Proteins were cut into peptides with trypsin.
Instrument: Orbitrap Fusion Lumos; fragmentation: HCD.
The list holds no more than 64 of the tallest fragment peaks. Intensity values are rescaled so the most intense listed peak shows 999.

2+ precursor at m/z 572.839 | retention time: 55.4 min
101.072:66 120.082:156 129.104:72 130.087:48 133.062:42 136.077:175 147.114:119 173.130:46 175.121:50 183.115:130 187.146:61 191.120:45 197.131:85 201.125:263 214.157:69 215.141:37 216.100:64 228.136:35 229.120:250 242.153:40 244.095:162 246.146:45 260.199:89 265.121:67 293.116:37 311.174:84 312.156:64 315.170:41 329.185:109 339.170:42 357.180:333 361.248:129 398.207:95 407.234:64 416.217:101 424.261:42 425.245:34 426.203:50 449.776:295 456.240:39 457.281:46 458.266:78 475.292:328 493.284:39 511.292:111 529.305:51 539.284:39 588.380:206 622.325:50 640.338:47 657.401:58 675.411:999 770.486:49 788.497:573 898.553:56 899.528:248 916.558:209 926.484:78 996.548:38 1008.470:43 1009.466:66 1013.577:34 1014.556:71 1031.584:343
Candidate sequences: {"LDQLSINTLK": 0.99}
PTMs: none
Calculated mass: 1143.6499 Da
Share of listed intensity explained: 77%
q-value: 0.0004
Neutral mass: 1143.663 Da
Order not shown by the fragments: none
Matched peaks: {"imm Q": 101.072, "y1-H2O": 129.104, "y1-NH3": 130.087, "y1": 147.114, "TL-CO internal": 187.146, "TL-H2O internal": 197.131, "a2": 201.125, "QL-CO internal": 214.157, "TL internal": 215.141, "NT internal": 216.100, "IN internal": 228.136, "b2": 229.120, "QL internal": 242.153, "DQ internal": 244.095, "y2": 260.199, "SIN internal": 315.170, "a3": 329.185, "b3-H2O": 339.170, "b3": 357.180, "y3": 361.248, "SINT internal": 416.217, "y8-H2O^2": 449.776, "y4-H2O": 457.281, "y4-NH3": 458.266, "y4": 475.292, "b5-H2O": 539.284, "y5": 588.380, "y6-H2O": 657.401, "y6": 675.411, "y7-H2O": 770.486, "y7": 788.497, "y8-H2O": 898.553, "y8-NH3": 899.528, "y8": 916.558, "y9-H2O": 1013.577, "y9-NH3": 1014.556, "y9": 1031.584}